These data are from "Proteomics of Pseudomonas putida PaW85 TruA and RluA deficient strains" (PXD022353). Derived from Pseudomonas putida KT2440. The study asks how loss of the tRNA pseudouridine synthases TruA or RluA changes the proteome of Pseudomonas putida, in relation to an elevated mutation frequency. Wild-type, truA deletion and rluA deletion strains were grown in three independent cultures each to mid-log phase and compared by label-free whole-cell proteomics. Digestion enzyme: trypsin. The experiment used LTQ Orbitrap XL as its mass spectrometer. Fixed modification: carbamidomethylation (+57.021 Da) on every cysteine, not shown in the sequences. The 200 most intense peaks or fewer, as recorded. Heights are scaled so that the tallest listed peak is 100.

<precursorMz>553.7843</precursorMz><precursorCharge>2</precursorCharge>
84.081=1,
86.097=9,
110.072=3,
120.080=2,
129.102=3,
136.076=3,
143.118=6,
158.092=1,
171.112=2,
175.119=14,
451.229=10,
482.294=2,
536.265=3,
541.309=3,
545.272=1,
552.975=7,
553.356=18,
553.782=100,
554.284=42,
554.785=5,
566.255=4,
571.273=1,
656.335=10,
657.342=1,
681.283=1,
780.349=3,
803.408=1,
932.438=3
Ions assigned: 175.119 [y(1)], 451.229 [y(3)], 566.255 [y(4)], 681.283 [y(5)], 780.349 [y(6)], 171.112 [b(2)], 541.309 [b(5)], 656.335 [b(6)], 803.408 [b(7)], 932.438 [b(8)], 158.092 [y(1)-NH3], 143.118 [a(2)], 545.272 [precursor-NH3++], 553.782 [precursor++], 86.097 [Imm-L/I], 120.080 [Imm-F], 554.284 [precursor++ 13C], 554.785 [precursor++ 13C2], 657.342 [b(6) 13C]
Rank 1: GLRVDDFER (0.99)
PTMs: none
Calculated mass: 1105.5516 Da
Mass error: +2.2 ppm
Cleavages seen: 7 of 8
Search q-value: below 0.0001
Residues the ladder does not order: G1-L2